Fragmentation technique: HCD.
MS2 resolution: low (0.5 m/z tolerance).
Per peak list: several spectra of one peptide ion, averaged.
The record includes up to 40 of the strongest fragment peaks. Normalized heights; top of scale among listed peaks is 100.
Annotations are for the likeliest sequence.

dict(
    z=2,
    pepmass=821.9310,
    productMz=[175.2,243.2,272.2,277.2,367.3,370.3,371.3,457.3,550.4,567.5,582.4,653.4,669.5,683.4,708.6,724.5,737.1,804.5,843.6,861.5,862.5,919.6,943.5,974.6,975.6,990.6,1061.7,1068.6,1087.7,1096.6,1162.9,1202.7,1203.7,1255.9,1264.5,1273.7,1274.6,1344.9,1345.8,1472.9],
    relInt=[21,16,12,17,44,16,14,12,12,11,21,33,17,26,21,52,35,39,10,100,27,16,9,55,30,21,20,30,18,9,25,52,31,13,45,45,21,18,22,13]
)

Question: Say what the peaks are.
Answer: y3 (367.3) | b5 (370.3) | y5 (582.4) | y6 (653.4) | b8 (669.5) | y14++ (708.6) | y7 (724.5) | y15++ (737.1) | y8-H2O (843.6) | y8 (861.5) | y8 isotope (862.5) | b10 (919.6) | y9 (974.6) | y9 isotope (975.6) | b11 (990.6) | b12 (1061.7) | y10 (1087.7) | y11 (1202.7) | y11 isotope (1203.7) | y12 (1273.7) | y12 isotope (1274.6) | y13 (1344.9) | y15 (1472.9)

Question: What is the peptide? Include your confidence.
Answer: VAGAAADLLHAASQYGK
How sure: 0.99

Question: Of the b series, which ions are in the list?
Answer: b5, b8, b10, b11 and b12.

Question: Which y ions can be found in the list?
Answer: y3, y5, y6, y7, y8, y9, y10, y11, y12, y13, y14 and y15.

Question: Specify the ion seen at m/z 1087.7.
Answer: m/z 1087.7 is y10: the last 10 residues (LLHAASQYGK), charge 1+.